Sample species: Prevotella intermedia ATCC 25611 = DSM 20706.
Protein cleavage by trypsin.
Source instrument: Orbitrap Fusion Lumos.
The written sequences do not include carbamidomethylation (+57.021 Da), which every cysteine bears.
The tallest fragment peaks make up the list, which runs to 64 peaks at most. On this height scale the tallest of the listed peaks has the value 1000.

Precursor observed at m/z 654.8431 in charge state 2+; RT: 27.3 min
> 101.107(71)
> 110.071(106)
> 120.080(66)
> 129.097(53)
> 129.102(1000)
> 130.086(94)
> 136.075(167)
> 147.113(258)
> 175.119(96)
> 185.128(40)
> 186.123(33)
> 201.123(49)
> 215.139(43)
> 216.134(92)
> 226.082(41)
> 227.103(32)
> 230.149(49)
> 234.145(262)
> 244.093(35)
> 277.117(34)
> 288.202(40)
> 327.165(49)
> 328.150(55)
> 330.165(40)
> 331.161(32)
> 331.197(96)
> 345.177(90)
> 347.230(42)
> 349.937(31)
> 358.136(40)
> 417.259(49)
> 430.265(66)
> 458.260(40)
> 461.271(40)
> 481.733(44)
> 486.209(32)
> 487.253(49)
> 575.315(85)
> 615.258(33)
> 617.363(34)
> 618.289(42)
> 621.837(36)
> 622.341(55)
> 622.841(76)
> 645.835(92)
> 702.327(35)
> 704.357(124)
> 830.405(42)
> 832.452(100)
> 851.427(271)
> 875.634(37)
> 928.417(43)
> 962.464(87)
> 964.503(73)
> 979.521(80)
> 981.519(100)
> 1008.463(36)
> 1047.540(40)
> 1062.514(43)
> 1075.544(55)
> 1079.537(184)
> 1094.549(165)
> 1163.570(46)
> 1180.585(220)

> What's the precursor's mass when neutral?
A neutral mass of 1307.672 Da follows from (m/z − 1.00728) × 2.

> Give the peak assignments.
[(147.113, "y1 +K"), (234.145, "y2 +S"), (347.230, "y3 +L"), (461.271, "y4 +N"), (575.315, "y5 +N"), (704.357, "y6 +E"), (851.427, "y7 +F"), (964.503, "y8 +I"), (1079.537, "y9 +D"), (1180.585, "y10 +T"), (230.149, "b2 +KT"), (345.177, "b3 +D"), (458.260, "b4 +I"), (962.464, "b8"), (481.733, "b8²⁺"), (1075.544, "b9 +L"), (129.102, "y1-H2O"), (130.086, "y1-NH3"), (216.134, "y2-H2O"), (1062.514, "y9-NH3"), (327.165, "b3-H2O"), (328.150, "b3-NH3"), (830.405, "b7-H2O"), (101.107, "a1"), (430.265, "a4"), (1047.540, "a9"), (645.835, "prec-H2O²⁺"), (201.123, "int. LS"), (226.082, "int. EN-H2O"), (244.093, "int. EN"), (277.117, "int. FE"), (330.165, "int. TDI"), (358.136, "int. ENN"), (120.080, "imm F")]

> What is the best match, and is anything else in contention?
{"KTDIFENNLSK": "very strong"}

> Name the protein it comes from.
Crinivirus P26 protein (CTI18_01750, A0A2G8I9G6), residues 742 to 752.

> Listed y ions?
y1, y2, y3, y4, y5, y6, y7, y8, y9 and y10.

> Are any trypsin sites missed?
1 missed: after K1.